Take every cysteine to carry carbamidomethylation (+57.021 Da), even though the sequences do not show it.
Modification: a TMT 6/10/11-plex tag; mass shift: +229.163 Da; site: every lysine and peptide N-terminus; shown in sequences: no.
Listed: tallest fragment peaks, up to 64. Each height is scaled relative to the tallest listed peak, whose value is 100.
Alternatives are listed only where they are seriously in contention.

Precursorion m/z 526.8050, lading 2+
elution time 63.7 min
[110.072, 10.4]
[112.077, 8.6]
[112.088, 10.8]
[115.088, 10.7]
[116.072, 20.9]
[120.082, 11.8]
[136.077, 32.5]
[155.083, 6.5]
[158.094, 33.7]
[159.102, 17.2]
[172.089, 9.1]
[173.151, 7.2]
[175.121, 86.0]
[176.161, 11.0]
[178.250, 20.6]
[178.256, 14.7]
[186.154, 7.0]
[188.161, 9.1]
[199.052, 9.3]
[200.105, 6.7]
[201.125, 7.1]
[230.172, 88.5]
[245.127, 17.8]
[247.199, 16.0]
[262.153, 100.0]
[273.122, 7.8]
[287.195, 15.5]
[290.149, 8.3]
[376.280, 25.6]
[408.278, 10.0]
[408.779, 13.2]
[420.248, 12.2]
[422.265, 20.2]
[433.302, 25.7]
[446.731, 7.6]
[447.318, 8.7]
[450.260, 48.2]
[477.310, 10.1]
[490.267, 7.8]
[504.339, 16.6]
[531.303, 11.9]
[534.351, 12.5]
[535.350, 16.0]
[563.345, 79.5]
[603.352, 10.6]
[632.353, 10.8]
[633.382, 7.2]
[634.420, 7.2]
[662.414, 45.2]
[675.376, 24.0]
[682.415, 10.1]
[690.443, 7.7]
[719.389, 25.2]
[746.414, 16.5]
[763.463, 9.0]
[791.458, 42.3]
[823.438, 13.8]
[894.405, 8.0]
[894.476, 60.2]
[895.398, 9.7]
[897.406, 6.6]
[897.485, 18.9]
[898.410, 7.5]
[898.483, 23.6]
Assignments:
  175.121 y1+ +R
  262.153 y2+ +S
  490.267 y4+ +VE
  603.352 y5+ +L
  287.195 b1+ +G
  450.260 b2+ +Y
  563.345 b3+ +L
  662.414 b4+ +V
  791.458 b5+ +E
  158.094 y1-NH3+
  245.127 y2-NH3+
  422.265 a2+
  535.350 a3+
  634.420 a4+
  763.463 a5+
  112.088 immonium R-NH3
  136.077 immonium Y
  230.172 intact tag
Possible identities:
  GYLVESR (confidence 0.98)
Explained intensity: 52% | Cleavages seen: 6 of 6 | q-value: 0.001 | Protein: Transcriptional regulator CtsR (Dhaf_0386, B8G1T0) | Position in protein: 55-61 | Neutral mass: 1051.595 Da

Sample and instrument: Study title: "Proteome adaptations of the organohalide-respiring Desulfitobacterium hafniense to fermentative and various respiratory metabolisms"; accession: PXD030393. The material is from Desulfitobacterium hafniense DCB-2. Sample details: strain: DCB-2; material: cells; extract: OFF-Gel peptide fraction; fraction: 06. Peptides were generated by digestion with trypsin. Peptides were fragmented with HCD and the spectra were recorded on Orbitrap Fusion Lumos.